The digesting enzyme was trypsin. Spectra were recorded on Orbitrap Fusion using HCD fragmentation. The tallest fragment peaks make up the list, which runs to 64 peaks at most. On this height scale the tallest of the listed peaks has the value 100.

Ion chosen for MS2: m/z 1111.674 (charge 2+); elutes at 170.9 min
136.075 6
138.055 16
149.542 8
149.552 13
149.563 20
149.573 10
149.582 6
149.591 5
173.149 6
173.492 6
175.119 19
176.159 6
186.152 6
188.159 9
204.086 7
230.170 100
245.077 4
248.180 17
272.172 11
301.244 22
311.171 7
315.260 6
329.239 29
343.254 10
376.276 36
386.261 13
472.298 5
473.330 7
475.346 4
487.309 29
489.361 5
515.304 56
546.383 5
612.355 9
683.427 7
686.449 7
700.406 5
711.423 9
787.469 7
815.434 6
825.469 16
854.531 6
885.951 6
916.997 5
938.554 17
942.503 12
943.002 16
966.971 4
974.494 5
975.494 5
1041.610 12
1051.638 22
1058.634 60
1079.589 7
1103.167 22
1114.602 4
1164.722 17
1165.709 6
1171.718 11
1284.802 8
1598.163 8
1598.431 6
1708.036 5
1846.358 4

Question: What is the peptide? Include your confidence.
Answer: [TMT6plex]-VGEPVNLLIPFQGK[TMT6plex]PR
Confidence: 0.99

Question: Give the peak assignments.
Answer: 175.12 = y1; 272.17 = y2; 686.45 = y4; 1058.63 = y7; 1171.72 = y8; 1284.80 = y9; 1708.04 = y13; 854.53 = y13²⁺; 329.24 = b1; 386.26 = b2; 515.30 = b3; 612.36 = b4; 711.42 = b5; 825.47 = b6; 938.55 = b7; 1051.64 = b8; 1164.72 = b9; 1041.61 = y7-NH3; 301.24 = a1; 487.31 = a3; 683.43 = a5; 1103.17 = prec-NH3²⁺; 311.17 = int PVN; 787.47 = int PFQGK[TMT6plex]; 230.17 = intact tag

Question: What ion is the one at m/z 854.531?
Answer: m/z 854.531 is labelled y13²⁺, which refers to the last 13 residues (PVNLLIPFQGKPR), charge 2+.

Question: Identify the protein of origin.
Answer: Myosin-binding protein C, cardiac-type (A0A8D1JYK6), residues 1172 to 1187 (shared; other genes: 26).